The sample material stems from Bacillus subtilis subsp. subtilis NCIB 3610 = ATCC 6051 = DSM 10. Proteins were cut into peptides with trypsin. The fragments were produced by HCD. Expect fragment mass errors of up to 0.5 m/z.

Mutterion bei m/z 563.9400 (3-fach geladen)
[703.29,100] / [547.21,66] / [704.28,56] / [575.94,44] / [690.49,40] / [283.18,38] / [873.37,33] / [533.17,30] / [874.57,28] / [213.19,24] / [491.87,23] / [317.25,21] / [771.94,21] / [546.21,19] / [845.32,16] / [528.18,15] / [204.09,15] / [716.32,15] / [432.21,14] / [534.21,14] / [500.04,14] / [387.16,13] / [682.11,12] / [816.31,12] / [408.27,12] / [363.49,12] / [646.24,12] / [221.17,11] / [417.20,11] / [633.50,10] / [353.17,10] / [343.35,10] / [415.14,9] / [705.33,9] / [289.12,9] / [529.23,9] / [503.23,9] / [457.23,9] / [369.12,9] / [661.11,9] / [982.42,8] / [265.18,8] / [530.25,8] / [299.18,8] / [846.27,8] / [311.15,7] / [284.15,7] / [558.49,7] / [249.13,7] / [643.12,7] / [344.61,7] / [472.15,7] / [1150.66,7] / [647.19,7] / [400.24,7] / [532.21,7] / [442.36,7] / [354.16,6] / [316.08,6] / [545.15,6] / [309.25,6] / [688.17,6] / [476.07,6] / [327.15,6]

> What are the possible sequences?
FYNDPAHEWILER, high, 99%

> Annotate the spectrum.
283.18 -> a2 | 311.15 -> b2 | 400.24 -> y3-NH3 | 417.20 -> y3 | 491.87 -> y7++ | 575.94 -> y9++ | 633.50 -> y10++ | 690.49 -> y11++ | 716.32 -> y5 | 771.94 -> y12++ | 845.32 -> b7 or y6 | 982.42 -> y7 | 1150.66 -> y9

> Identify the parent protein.
5-deoxy-glucuronate isomerase (iolB, P42413), residues 259 to 271.

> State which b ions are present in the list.
b2.